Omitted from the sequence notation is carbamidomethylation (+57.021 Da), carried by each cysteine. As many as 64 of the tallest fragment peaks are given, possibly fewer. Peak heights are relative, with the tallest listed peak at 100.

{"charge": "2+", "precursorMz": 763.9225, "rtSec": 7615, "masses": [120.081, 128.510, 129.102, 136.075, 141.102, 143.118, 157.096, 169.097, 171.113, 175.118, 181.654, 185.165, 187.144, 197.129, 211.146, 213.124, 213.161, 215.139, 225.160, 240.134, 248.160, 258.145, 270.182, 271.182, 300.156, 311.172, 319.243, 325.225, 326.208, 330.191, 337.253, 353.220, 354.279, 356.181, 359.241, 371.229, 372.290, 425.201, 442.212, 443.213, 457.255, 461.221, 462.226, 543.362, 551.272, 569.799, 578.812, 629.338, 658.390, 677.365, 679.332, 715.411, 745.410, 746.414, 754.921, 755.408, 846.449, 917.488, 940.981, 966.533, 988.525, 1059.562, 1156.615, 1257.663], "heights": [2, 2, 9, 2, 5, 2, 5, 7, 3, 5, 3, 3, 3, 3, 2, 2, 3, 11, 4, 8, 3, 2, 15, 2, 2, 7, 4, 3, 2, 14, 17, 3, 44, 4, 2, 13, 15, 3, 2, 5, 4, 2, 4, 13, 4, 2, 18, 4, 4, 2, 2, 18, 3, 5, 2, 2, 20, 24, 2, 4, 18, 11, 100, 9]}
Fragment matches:
175.118,y1+
359.241,y3+
543.362,y5+
658.390,y6+
715.411,y7+
846.449,y8+
917.488,y9+
988.525,y10+
1059.562,y11+
1156.615,y12+
578.812,y12++
1257.663,y13+
629.338,y13++
157.096,b2+
270.182,b3+
371.229,b4+
677.365,y14-NH3++
353.220,b4-H2O+
129.102,a2+
754.921,precursor-H2O++
755.408,precursor-NH3++
141.102,internal-PA-CO
169.097,internal-PA
185.165,internal-VL-CO
187.144,internal-LT-CO
197.129,internal-LT-H2O
213.161,internal-VL
215.139,internal-LT
240.134,internal-PAA
300.156,internal-DAL
311.172,internal-PAAA
442.212,internal-PAAAM
Possible sequences:
  GVLTPAAAMGDALLAR	0.99
Mods: none
Elemental formula: C66H115N19O20S
Calculated monoisotopic mass: 1525.8286 Da
Mass error: +1.2 ppm
Bond coverage: 12 of 15
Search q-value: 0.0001
Protein match: Trans-acting enoyl reductase (Rv2953, P9WGV5)
Protein positions: 389-404
Taxon: Mycobacterium tuberculosis
Observed mass: 1525.830 Da

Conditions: Taxon: Mycobacterium tuberculosis H37Rv. Proteolysis: trypsin. Spectra were acquired on Orbitrap Eclipse.